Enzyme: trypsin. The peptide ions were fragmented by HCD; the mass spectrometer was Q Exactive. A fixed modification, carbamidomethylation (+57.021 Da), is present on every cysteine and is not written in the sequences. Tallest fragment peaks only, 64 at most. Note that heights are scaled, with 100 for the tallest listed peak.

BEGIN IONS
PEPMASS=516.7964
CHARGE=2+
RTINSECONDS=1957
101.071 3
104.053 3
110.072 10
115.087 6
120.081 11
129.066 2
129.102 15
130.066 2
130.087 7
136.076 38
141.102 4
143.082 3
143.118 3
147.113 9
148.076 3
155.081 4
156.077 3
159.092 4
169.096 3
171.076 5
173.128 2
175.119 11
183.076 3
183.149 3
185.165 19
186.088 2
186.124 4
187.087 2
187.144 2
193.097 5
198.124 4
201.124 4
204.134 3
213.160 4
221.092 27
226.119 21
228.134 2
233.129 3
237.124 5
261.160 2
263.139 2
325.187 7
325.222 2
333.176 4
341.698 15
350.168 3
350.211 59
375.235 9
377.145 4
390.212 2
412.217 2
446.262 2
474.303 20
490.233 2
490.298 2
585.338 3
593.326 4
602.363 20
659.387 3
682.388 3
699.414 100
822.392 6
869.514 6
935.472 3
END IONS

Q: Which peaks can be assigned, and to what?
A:
mz,ion
175.119,y1 +R
375.235,y3 +SI
474.303,y4 +V
602.363,y5 +Q
699.414,y6 +P
350.211,y6++
869.514,y8 +GI
221.092,b2 +YG
585.338,y5-NH3
682.388,y6-NH3
341.698,y6-NH3++
193.097,a2
173.128,int SI-CO
198.124,int PQ-CO
201.124,int SI
226.119,int PQ
228.134,int QV
325.187,int PQV
412.217,int PQVS
101.071,immonium Q
136.076,immonium Y

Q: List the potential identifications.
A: YGIPQVSIR 99%